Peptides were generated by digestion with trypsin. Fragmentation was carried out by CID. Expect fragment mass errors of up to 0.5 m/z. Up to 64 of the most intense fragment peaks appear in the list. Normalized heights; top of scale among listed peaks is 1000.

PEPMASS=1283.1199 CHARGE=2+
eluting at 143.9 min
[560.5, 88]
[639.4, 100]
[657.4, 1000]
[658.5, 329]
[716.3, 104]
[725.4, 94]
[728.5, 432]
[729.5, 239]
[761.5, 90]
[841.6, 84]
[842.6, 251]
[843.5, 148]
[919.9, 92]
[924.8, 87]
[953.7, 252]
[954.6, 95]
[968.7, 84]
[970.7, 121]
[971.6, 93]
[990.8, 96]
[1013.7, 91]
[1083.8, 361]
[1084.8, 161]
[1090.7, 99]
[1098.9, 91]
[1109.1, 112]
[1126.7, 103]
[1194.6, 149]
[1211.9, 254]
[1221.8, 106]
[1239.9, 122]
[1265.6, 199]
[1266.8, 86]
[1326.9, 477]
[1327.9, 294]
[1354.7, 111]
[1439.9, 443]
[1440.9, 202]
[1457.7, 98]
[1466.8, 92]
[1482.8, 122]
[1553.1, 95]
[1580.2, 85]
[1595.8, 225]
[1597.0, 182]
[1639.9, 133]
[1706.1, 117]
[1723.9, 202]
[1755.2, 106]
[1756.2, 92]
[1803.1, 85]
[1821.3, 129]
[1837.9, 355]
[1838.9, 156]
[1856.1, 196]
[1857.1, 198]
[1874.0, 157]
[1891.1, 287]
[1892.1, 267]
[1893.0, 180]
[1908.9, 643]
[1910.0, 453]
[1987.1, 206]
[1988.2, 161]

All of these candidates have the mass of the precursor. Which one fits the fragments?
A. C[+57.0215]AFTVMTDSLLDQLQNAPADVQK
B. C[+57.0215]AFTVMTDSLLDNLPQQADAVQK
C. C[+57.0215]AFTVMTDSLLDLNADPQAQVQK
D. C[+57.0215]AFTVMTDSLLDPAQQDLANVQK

Which one? A, C[+57.0215]AFTVMTDSLLDQLQNAPADVQK. The b and y ions that match come to 23 for A, 13 for B, 13 for C and 12 for D.

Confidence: high
Peaks accounted for:
- y5, 560.5
- y6-H2O, 639.4
- y6, 657.4
- y6 13C, 658.5
- y7, 728.5
- y7 13C, 729.5
- y8, 842.6
- y8 13C, 843.5
- y9, 970.7
- y9 13C, 971.6
- y10, 1083.8
- y10 13C, 1084.8
- b10, 1126.7
- y12, 1326.9
- y12 13C, 1327.9
- b12, 1354.7
- y13, 1439.9
- y13 13C, 1440.9
- b13, 1482.8
- y14, 1553.1
- b14, 1595.8
- b14 13C, 1597.0
- y15, 1639.9
- b15, 1723.9
- b16, 1837.9
- b16 13C, 1838.9
- y17, 1856.1
- y17 13C, 1857.1
- b17, 1908.9
- b17 13C, 1910.0
- y18, 1987.1
- y18 13C, 1988.2